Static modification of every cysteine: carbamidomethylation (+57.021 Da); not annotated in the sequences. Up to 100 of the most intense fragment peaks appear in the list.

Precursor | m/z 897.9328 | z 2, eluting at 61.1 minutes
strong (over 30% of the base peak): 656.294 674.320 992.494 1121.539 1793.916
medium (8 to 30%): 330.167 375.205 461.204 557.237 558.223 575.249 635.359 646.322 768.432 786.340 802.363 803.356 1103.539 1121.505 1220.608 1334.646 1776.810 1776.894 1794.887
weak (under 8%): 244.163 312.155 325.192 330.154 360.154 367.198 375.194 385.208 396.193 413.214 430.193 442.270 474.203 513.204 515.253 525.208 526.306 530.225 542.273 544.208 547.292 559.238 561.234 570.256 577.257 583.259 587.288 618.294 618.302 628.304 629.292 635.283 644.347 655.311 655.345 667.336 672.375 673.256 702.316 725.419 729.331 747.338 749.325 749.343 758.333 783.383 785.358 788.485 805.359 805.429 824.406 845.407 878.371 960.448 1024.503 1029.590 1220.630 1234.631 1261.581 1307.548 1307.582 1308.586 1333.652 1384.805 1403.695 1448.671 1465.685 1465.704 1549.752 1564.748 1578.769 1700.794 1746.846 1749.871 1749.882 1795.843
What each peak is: [(244.163, "y2 +PK"), (375.205, "y3 +M"), (635.359, "y5 +FI"), (992.494, "y8 +PME"), (1121.539, "y9 +E"), (1220.608, "y10 +V"), (1334.646, "y11 +N"), (1465.685, "y12 +M"), (1578.769, "y13 +L"), (330.167, "b3 +TDL"), (461.204, "b4 +M"), (575.249, "b5 +N"), (674.320, "b6 +V"), (803.356, "b7 +E"), (1307.548, "b11"), (1103.539, "y9-H2O"), (1448.671, "y12-NH3"), (312.155, "b3-H2O"), (557.237, "b5-H2O"), (558.223, "b5-NH3"), (785.358, "b7-H2O"), (786.340, "b7-NH3"), (646.322, "a6"), (474.203, "int(DLMN)"), (618.294, "int(PMEFI)")]
Putative IDs:
1) TDLMNVEPMEFIMPK | 0.99
Formula: C79H127N17O24S3
Calculated monoisotopic mass: 1793.8402 Da
Protein: Beta sliding clamp (dnaN, A0A3M7TGK3)
Position in protein: 187-201
Taxon: Chryseobacterium nematophagum
Neutral mass: 1793.851 Da
Stretches of unproven order: T1-D2, P8-E10, P14-K15

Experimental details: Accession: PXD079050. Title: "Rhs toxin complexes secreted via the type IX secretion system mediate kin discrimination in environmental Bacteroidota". Derived from Chryseobacterium nematophagum. Digest: trypsin. Note that the instrument was timsTOF HT.